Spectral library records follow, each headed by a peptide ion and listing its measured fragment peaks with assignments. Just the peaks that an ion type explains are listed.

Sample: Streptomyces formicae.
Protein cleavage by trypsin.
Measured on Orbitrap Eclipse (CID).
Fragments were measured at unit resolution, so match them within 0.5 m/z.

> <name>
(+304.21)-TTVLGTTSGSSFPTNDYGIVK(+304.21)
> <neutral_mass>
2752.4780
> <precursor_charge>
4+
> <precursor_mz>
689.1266
  m/z: 451.34 | I: 901 <y1>
  m/z: 452.36 | I: 154 <y1 13C>
  m/z: 550.40 | I: 999 <y2>
  m/z: 551.37 | I: 211 <y2 13C>
  m/z: 605.33 | I: 125 <b10++>
  m/z: 639.81 | I: 204 <b11-H2O++>
  m/z: 648.92 | I: 103 <b11++>
  m/z: 655.87 | I: 269 <y9++>
  m/z: 713.41 | I: 291 <b12-H2O++>
  m/z: 719.33 | I: 34 <b4>
  m/z: 722.41 | I: 77 <b12++>
  m/z: 729.46 | I: 345 <y10++>
  m/z: 816.68 | I: 100 <y12++>
  m/z: 844.98 | I: 66 <y13++>
  m/z: 877.52 | I: 33 <b6>
  m/z: 888.48 | I: 36 <y14++>
  m/z: 1046.05 | I: 155 <b18++>
  m/z: 1102.58 | I: 67 <b19++>
  m/z: 1443.79 | I: 33 <b12>
END
Estimated confidence: almost certain, 99%

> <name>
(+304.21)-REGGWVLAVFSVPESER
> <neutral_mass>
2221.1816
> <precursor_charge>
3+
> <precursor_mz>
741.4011
  m/z: 391.19 | I: 220 <y3>
  m/z: 495.35 | I: 228 <b6++>
  m/z: 551.82 | I: 453 <b7++ or y10-H2O++>
  m/z: 587.30 | I: 903 <b8++>
  m/z: 617.33 | I: 999 <y5>
  m/z: 618.31 | I: 464 <y5 13C>
  m/z: 636.85 | I: 937 <b9++>
  m/z: 710.89 | I: 749 <b10++>
  m/z: 716.39 | I: 227 <y6>
  m/z: 794.42 | I: 248 <b12-H2O++>
  m/z: 803.46 | I: 804 <y7>
  m/z: 890.52 | I: 77 <b5>
  m/z: 950.39 | I: 694 <y8>
  m/z: 1024.97 | I: 221 <b16++>
  m/z: 1049.52 | I: 340 <y9>
  m/z: 1120.64 | I: 277 <y10>
  m/z: 1121.63 | I: 222 <y10 13C>
  m/z: 1173.65 | I: 72 <b8>
  m/z: 1233.63 | I: 106 <y11>
  m/z: 1234.66 | I: 90 <y11 13C>
END
Estimated confidence: almost certain, 99%